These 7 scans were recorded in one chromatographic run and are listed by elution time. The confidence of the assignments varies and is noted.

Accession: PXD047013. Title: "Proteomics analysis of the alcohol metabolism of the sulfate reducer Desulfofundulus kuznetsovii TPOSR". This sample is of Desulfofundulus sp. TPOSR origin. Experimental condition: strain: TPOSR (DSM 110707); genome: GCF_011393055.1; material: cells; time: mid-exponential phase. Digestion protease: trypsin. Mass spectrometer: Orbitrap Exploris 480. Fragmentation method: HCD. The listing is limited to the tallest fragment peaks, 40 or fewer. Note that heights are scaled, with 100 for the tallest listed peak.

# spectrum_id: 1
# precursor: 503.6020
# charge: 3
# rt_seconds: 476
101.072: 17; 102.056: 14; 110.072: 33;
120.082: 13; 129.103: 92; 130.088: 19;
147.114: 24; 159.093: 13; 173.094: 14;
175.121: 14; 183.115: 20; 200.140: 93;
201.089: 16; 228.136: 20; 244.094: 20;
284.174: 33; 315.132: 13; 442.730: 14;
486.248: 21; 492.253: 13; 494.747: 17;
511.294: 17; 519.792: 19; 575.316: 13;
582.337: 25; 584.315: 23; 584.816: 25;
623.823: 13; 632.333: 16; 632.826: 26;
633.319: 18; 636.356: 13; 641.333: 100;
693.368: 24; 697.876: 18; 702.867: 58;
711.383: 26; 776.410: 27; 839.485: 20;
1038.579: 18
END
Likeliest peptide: NLNEAQKEAVQHK (very strong, 99%)
Annotation: {"imm Q": 101.072, "imm E": 102.056, "imm H": 110.072, "y1-H2O": 129.103, "y1-NH3": 130.088, "y1": 147.114, "int(EA-CO)": 173.094, "a2": 200.140, "int(EA)": 201.089, "b2": 228.136, "int(NE)": 244.094, "y2": 284.174, "int(NEA)": 315.132, "y9++": 519.792, "y10-H2O++": 575.316, "y5": 582.337, "y10++": 584.315, "y10++ iso1": 584.816, "y11-H2O++": 632.333, "y11-NH3++": 632.826, "y11++": 641.333, "y6-H2O": 693.368, "y12++": 697.876, "y6": 711.383, "y7": 839.485, "y9": 1038.579}

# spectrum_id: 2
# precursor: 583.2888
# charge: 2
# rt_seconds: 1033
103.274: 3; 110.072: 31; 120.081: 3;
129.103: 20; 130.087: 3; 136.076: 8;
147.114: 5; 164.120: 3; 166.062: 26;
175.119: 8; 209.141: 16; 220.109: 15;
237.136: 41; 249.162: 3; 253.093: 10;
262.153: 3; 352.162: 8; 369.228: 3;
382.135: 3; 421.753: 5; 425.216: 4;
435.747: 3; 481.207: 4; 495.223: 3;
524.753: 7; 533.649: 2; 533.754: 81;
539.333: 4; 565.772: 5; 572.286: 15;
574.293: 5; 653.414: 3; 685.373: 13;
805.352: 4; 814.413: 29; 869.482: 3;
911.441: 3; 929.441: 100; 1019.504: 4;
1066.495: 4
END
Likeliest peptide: VHDEIFYSR (very strong, 99%)
Annotation: {"imm H": 110.072, "imm F": 120.081, "imm Y": 136.076, "y1": 175.119, "a2": 209.141, "b2": 237.136, "int(HD)": 253.093, "y2": 262.153, "b3": 352.162, "int(HDE)": 382.135, "y3": 425.216, "b4": 481.207, "int(HDEI)": 495.223, "y8-H2O++": 524.753, "y8++": 533.754, "y4": 572.286, "y5": 685.373, "y6": 814.413, "y7": 929.441, "y8": 1066.495}

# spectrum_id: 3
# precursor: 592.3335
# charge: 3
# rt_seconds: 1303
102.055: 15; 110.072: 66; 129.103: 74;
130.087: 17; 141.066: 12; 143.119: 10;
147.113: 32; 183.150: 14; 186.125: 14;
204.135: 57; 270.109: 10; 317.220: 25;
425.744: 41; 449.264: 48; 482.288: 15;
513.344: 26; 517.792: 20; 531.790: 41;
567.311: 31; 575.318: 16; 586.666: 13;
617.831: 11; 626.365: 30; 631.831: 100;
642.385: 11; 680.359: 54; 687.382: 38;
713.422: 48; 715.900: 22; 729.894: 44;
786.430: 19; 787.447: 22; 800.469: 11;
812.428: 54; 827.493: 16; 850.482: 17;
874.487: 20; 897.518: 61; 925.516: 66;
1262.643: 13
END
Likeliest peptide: LRLQDGELHAEPVLGK (very strong, 99%)
Annotation: {"imm E": 102.055, "imm H": 110.072, "y1-H2O": 129.103, "y1-NH3": 130.087, "y1": 147.113, "y2-H2O": 186.125, "y2": 204.135, "y3": 317.220, "y8++": 425.744, "y9++": 482.288, "y5": 513.344, "b9++": 531.790, "b10++": 567.311, "y11++": 575.318, "b5": 626.365, "b11++": 631.831, "y6": 642.385, "b12++": 680.359, "y7": 713.422, "b13++": 729.894, "b14++": 786.430, "b7": 812.428, "y8": 850.482, "a8": 897.518, "b8": 925.516, "b11": 1262.643}

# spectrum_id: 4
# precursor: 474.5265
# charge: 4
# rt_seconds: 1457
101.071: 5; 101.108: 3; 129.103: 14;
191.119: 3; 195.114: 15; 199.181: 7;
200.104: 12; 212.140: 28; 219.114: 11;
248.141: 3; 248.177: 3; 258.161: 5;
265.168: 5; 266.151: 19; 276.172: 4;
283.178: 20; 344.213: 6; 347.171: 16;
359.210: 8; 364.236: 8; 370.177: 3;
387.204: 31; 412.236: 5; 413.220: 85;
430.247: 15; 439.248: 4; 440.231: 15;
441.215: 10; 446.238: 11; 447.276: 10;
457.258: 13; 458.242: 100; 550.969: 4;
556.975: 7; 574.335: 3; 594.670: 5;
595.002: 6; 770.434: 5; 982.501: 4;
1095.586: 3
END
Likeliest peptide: LLENGTRVPIDLKVGDR (strong, 90%)
Annotation: {"imm K": 101.108, "a2": 199.181, "y6++": 344.213, "y3": 347.171, "y4": 446.238, "y15+++": 556.975, "y5": 574.335, "y16+++": 594.670, "y16+++ iso1": 595.002, "y14++": 770.434}

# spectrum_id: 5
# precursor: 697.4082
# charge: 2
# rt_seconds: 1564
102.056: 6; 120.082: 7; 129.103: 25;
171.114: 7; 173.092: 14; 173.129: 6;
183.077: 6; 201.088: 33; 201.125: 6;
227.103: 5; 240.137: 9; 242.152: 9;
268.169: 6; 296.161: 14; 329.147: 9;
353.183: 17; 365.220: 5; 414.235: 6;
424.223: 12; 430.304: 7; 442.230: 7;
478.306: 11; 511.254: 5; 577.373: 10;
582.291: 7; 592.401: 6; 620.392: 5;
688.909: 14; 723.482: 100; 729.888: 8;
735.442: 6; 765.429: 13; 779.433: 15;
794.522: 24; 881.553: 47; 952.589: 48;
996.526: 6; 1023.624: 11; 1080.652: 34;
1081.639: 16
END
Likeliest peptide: EALGAASAPPVALVK (very strong, 99%)
Annotation: {"a1": 102.056, "y1-H2O": 129.103, "int(LG)": 171.114, "a2": 173.092, "b2-H2O": 183.077, "b2": 201.088, "int(ALG)": 242.152, "int(PVA)": 268.169, "b3-H2O": 296.161, "b4-H2O": 353.183, "int(APPV)": 365.220, "a5": 414.235, "b5-H2O": 424.223, "y4": 430.304, "b5": 442.230, "int(PPVAL)": 478.306, "int(PPVALV)": 577.373, "b7-H2O": 582.291, "precursor-NH3++": 688.909, "y7": 723.482, "y8": 794.522, "y9": 881.553, "y10": 952.589, "y11": 1023.624, "y12": 1080.652}

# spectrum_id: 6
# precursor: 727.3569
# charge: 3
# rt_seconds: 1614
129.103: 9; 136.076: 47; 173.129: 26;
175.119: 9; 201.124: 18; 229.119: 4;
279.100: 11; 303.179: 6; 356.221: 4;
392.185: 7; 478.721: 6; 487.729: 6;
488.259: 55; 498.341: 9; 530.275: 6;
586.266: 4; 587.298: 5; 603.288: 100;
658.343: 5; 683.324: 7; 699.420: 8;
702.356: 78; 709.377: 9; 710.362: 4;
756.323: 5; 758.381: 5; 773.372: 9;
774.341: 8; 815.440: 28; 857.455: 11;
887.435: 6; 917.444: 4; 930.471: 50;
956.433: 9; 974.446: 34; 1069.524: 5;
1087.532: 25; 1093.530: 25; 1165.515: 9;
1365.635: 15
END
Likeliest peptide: TVEKEADGSGLYDLVDGQQR (very strong, 99%)
Annotation: {"imm Y": 136.076, "a2": 173.129, "y1": 175.119, "b2": 201.124, "int(VE)": 229.119, "int(YD)": 279.100, "y2": 303.179, "int(LYD)": 392.185, "b10-H2O++": 478.721, "b10++": 487.729, "y4": 488.259, "y5-NH3": 586.266, "y5": 603.288, "b6": 658.343, "y6": 702.356, "b7": 773.372, "y7": 815.440, "y17-NH3++": 917.444, "y8": 930.471, "b10-H2O": 956.433, "b10": 974.446, "b11-H2O": 1069.524, "b11": 1087.532, "y9": 1093.530, "b13": 1365.635}

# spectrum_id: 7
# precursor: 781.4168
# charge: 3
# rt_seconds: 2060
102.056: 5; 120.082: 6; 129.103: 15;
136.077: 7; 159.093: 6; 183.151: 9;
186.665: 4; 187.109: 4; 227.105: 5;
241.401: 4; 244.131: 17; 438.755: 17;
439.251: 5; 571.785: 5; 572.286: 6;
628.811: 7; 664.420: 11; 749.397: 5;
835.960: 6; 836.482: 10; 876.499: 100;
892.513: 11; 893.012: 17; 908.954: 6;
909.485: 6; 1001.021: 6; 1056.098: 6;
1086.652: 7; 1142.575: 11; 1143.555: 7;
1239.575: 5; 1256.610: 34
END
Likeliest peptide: KEILDGLEEDNPLPDTFRIK (weak, 60%) / other (weak, 40%)
Annotation: {"imm E": 102.056, "imm F": 120.082, "y1-H2O": 129.103, "y7++": 438.755, "b10++": 571.785, "b10++ iso1": 572.286, "b11++": 628.811, "y5": 664.420, "y7": 876.499, "y9": 1086.652, "b10": 1142.575, "b11-NH3": 1239.575, "b11": 1256.610}